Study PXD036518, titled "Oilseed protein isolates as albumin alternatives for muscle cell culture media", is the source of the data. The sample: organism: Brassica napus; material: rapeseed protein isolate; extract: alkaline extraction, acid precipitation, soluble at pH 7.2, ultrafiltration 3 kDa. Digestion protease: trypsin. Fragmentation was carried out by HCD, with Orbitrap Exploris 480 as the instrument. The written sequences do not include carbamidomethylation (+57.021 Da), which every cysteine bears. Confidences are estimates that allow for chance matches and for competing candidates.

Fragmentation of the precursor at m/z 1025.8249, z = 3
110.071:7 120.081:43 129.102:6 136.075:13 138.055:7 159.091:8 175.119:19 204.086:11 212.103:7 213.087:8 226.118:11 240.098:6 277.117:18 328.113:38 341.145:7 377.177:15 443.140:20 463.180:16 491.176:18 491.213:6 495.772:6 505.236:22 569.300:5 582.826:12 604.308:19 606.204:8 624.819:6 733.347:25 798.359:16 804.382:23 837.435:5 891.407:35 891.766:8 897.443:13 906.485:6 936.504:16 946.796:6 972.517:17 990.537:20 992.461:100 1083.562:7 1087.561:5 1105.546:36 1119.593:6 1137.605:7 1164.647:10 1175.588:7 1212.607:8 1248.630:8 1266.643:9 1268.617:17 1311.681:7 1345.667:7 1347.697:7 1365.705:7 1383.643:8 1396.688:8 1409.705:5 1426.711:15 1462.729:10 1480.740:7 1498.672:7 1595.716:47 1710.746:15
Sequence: no confident match